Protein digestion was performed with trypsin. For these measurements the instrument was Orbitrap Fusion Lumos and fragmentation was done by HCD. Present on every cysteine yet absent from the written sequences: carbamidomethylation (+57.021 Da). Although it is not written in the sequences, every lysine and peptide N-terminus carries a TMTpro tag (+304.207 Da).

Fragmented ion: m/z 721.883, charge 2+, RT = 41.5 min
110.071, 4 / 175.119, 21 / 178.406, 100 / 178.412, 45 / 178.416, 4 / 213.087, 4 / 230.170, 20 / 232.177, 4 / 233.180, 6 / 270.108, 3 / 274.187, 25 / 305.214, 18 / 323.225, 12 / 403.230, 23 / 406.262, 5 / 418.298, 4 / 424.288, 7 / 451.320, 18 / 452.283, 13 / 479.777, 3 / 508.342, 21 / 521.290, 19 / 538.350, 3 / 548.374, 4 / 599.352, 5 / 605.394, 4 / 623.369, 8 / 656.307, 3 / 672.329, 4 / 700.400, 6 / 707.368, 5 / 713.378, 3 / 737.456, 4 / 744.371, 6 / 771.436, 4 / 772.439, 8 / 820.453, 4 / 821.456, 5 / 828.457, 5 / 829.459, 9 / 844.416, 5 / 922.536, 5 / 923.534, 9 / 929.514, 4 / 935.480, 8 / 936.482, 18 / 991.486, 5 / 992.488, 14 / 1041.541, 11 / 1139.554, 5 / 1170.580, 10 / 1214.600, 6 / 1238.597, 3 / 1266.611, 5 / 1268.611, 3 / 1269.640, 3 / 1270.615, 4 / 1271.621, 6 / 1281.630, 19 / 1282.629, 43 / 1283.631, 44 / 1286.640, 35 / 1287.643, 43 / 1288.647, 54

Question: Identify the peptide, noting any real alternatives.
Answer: FFTAGPDEVR
P(correct): 0.99

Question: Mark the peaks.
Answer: y1 = 175.119 | y2 = 274.187 | y3 = 403.230 | y6 = 672.329 | y8 = 844.416 | y9 = 991.486 | b1 = 452.283 | b2 = 599.352 | b3 = 700.400 | b4 = 771.436 | b5 = 828.457 | a1 = 424.288 | whole tag = 305.214

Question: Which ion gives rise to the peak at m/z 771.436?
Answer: The signal at m/z 771.436 is annotated b4: the first 4 residues (FFTA), charge 1+.